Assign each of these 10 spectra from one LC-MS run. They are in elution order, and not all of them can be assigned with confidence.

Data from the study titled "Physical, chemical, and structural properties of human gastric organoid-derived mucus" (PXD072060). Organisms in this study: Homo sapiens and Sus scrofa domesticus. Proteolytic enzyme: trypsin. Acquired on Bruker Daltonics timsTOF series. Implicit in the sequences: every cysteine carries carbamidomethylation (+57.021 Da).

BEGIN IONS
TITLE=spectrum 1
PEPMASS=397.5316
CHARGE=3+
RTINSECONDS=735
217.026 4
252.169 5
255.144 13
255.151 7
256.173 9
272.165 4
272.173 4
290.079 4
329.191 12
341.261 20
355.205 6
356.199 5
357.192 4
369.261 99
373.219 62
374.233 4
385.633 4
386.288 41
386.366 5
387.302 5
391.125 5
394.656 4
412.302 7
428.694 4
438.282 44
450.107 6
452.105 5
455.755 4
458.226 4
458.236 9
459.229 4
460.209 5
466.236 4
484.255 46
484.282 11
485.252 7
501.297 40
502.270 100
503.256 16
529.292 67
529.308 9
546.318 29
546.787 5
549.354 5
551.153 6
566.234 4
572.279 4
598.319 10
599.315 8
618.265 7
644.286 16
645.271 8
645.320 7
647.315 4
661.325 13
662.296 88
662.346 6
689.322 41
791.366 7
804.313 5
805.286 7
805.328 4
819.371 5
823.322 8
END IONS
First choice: RVLCCETPR
Certainty: 99%
Modifications: only the fixed ones; Chemical formula: C47H83N17O15S2; Mass error: +2.8 ppm
Labelled peaks:
- 255.144: y2-17
- 256.173: b2
- 272.173: y2
- 290.079: int CE
- 341.261: a3
- 355.205: y3-18
- 356.199: y3-17
- 369.261: b3
- 373.219: y3
- 460.209: b7^2
- 484.255: y4-18
- 501.297: a4
- 502.270: y4
- 529.292: b4
- 644.286: y5-18
- 645.271: y5-17
- 661.325: a5
- 662.296: y5
- 689.322: b5
- 804.313: y6-18
- 805.286: y6-17

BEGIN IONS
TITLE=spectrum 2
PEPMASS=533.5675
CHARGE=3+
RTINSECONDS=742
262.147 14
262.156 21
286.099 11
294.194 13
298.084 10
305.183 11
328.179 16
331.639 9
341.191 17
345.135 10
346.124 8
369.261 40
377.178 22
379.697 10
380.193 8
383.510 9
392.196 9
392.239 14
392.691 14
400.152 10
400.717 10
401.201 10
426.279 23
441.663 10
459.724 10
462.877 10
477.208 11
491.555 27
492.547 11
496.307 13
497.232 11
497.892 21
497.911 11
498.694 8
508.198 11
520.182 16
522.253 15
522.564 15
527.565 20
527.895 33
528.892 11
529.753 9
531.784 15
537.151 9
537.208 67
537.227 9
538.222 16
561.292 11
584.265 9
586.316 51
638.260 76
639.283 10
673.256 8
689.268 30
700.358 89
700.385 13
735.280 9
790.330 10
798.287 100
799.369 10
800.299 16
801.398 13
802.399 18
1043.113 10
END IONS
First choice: IRVGCNTCTCDSR
Certainty: 99%
Modifications: only the fixed ones; Chemical formula: C59H103N23O23S3; Mass error: +3.0 ppm
Labelled peaks:
- 262.147: y2
- 369.261: b3
- 377.178: y3
- 392.196: b7-18^2
- 392.691: b7-17^2
- 401.201: b7^2
- 426.279: b4
- 441.663: y7-17^2
- 520.182: y4-17
- 527.565: prec-18^3
- 527.895: prec-17^3
- 537.208: y4
- 586.316: b5
- 638.260: y5
- 700.358: b6
- 798.287: y6
- 801.398: b7

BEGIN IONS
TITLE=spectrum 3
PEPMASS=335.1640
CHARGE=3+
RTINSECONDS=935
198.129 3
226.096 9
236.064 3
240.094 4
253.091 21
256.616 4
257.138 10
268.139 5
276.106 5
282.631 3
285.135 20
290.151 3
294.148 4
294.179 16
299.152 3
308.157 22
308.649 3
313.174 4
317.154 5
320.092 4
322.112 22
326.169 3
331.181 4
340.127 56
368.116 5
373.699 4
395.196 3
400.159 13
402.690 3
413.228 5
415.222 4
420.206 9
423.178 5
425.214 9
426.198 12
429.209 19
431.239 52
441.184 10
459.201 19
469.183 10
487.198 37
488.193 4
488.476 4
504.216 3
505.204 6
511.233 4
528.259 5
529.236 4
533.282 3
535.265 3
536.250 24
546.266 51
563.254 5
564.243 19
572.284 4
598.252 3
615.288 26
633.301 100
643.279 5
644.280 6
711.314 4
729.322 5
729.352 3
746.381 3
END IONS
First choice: unidentified

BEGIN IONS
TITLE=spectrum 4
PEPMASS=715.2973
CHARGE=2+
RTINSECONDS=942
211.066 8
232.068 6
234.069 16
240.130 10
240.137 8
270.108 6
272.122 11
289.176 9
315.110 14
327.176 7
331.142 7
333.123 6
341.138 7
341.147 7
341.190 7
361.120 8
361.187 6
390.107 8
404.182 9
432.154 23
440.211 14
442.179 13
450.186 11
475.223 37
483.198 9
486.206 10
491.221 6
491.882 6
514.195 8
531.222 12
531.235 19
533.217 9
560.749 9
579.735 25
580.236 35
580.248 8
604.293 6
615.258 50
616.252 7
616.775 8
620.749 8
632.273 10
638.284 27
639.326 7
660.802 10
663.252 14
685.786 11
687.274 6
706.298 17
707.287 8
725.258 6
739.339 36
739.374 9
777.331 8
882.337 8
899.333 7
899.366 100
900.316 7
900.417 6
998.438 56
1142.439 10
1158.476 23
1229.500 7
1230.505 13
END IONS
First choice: AEACVCTYN[Deamidated]GQR
Certainty: 70%
Competing matches: AEACVCTYNGQ[Deamidated]R (prob. 30%)
The doubt is over which residue is modified.
Labelled peaks under the best match:
- 272.122: b3
- 331.142: int ACV
- 432.154: b4
- 450.186: y7^2
- 475.223: y4
- 531.222: b5
- 579.735: y9^2
- 580.236: y9^2 M+1
- 615.258: y10^2
- 638.284: y5
- 706.298: prec-18^2
- 739.339: y6
- 882.337: y7-17
- 899.366: y7
- 998.438: y8
- 1158.476: y9
- 1229.500: y10

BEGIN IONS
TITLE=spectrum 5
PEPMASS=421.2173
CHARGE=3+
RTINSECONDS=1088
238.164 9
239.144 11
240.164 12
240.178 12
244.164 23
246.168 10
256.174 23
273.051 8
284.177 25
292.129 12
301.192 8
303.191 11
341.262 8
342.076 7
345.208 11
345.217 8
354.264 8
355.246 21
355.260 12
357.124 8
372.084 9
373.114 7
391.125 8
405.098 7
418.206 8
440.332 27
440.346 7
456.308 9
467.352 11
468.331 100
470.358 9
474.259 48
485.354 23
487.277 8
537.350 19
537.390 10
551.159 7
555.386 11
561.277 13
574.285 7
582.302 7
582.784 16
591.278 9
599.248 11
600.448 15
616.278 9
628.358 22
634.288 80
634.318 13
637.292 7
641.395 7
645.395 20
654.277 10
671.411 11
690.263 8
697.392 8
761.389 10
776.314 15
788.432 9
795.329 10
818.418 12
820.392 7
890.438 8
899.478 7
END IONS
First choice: VRVLCCETPK
Certainty: 99%
Modifications: only the fixed ones; Chemical formula: C52H92N16O16S2; Mass error: -1.4 ppm
Labelled peaks:
- 238.164: b2-18
- 244.164: y2
- 256.174: b2
- 345.217: y3
- 355.246: b3
- 440.332: a4
- 468.331: b4
- 474.259: y4
- 551.159: int CCET
- 616.278: y5-18
- 628.358: b5
- 634.288: y5
- 776.314: y6-18

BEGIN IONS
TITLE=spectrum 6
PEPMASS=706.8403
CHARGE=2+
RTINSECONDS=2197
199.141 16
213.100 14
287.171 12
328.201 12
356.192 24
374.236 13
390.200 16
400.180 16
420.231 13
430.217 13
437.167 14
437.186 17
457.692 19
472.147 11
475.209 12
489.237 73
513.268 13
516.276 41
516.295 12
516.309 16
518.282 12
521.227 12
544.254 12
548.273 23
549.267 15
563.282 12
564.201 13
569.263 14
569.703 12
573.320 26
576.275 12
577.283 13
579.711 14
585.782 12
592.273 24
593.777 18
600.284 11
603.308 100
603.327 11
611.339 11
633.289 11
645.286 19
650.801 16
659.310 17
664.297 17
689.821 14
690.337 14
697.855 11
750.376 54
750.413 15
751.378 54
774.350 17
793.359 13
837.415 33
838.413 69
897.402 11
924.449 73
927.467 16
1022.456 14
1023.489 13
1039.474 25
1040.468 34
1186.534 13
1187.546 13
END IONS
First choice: no reliable match

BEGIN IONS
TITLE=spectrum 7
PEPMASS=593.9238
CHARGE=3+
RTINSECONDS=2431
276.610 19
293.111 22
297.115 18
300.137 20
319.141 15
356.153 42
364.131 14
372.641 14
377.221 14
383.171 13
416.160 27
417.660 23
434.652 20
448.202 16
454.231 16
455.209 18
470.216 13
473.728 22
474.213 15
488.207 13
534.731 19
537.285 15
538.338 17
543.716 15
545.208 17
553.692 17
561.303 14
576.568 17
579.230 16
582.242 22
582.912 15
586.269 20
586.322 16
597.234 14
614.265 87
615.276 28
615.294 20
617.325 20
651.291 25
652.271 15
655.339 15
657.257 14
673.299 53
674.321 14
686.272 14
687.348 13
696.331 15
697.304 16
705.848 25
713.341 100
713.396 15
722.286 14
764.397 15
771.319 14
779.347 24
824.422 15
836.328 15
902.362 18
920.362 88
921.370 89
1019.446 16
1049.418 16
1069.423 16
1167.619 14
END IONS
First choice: WQQGNVFSCSVMHEA
Certainty: 85%
Modifications: only the fixed ones; Chemical formula: C76H110N22O24S2; Mass error: -0.5 ppm
Labelled peaks:
- 356.153: y3
- 455.209: int SVMH
- 586.269: y5
- 597.234: b5-17
- 614.265: b5
- 673.299: y6
- 713.341: b6
- 902.362: y8-18
- 920.362: y8
- 921.370: y8 M+1
- 1049.418: y9-18

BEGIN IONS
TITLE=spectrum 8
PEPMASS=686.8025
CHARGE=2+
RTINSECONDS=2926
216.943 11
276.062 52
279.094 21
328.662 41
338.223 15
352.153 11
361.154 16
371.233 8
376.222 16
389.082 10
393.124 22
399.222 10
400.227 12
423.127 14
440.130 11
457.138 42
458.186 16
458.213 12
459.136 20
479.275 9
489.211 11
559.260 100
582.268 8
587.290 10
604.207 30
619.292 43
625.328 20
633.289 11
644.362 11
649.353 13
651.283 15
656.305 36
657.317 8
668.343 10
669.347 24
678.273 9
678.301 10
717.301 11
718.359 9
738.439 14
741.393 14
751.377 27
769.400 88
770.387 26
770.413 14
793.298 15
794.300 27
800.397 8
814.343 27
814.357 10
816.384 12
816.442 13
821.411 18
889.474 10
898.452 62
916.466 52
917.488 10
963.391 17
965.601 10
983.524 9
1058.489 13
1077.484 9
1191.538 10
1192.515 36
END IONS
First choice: TPSICPLFCDY
Certainty: 99%
Modifications: only the fixed ones; Chemical formula: C61H89N13O19S2; Mass error: +4.8 ppm
Labelled peaks:
- 279.094: y2-18
- 361.154: int SIC
- 371.233: a4
- 399.222: b4
- 457.138: y3
- 559.260: b5
- 604.207: y4
- 656.305: b6
- 668.343: int PSICPL
- 678.273: prec-17^2
- 717.301: y5
- 751.377: b7-18
- 769.400: b7
- 814.343: y6
- 898.452: b8-18
- 916.466: b8
- 1058.489: b9-18
- 1191.538: b10

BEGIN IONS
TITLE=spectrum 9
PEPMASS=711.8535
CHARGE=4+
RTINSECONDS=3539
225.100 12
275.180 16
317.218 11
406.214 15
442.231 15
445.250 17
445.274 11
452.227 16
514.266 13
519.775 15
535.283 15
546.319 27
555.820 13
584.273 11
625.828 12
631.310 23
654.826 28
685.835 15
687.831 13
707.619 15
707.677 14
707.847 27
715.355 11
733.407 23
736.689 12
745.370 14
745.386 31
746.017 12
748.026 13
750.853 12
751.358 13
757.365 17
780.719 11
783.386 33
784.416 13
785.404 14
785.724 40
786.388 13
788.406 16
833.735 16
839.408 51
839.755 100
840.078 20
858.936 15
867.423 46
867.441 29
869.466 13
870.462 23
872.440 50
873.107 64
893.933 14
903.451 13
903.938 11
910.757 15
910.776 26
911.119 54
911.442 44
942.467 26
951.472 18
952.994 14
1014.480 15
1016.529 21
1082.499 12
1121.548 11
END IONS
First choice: LDVYLSHNPAGTSVQNMFHWTQAVK with an M+1 precursor
Certainty: 70%
Competing matches: LDVYLSHNPAGTSVQ[Deamidated]NMFHWTQAVK (prob. 10%); LDVYLSHN[Deamidated]PAGTSVQNMFHWTQAVK (prob. 5%)
Labelled peaks under the best match:
- 317.218: y3
- 445.274: y4
- 452.227: int LSHN
- 546.319: y5
- 631.310: y10^2
- 783.386: b15-17^2
- 839.408: y22^3
- 867.423: y15^2
- 869.466: y7
- 870.462: y7 M+1
- 872.440: y23^3
- 893.933: y16-18^2
- 910.776: y24^3
- 942.467: b8
- 951.472: y17^2
- 1016.529: y8

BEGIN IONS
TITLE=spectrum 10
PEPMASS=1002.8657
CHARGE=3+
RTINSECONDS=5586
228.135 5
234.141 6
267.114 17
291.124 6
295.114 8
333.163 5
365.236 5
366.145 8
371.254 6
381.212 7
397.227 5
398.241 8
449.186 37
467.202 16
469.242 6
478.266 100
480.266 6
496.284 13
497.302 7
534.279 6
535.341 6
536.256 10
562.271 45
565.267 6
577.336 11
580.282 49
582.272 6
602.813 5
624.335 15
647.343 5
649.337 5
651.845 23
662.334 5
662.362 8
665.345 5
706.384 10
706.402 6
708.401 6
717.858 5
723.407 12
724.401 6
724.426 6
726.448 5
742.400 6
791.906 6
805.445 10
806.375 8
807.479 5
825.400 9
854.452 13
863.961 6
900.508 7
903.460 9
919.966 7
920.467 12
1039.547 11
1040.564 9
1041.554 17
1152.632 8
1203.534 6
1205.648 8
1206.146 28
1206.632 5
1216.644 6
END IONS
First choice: MYATIPELGVQVM[Oxidation]FSGLIFSVEVPFSK with an M+1 precursor
Certainty: 90%
Modifications: oxidation on M13; Chemical formula: C141H217N29O39S2
Labelled peaks:
- 228.135: int VQ
- 234.141: y2
- 267.114: a2
- 295.114: b2
- 366.145: b3
- 381.212: y3
- 398.241: int LGVQ
- 449.186: b4-18
- 467.202: b4
- 478.266: y4
- 562.271: b5-18
- 577.336: y5
- 580.282: b5
- 624.335: int PELGVQ
- 706.384: y6
- 805.445: y7
- 806.375: b7
- 1039.547: y9
- 1152.632: y10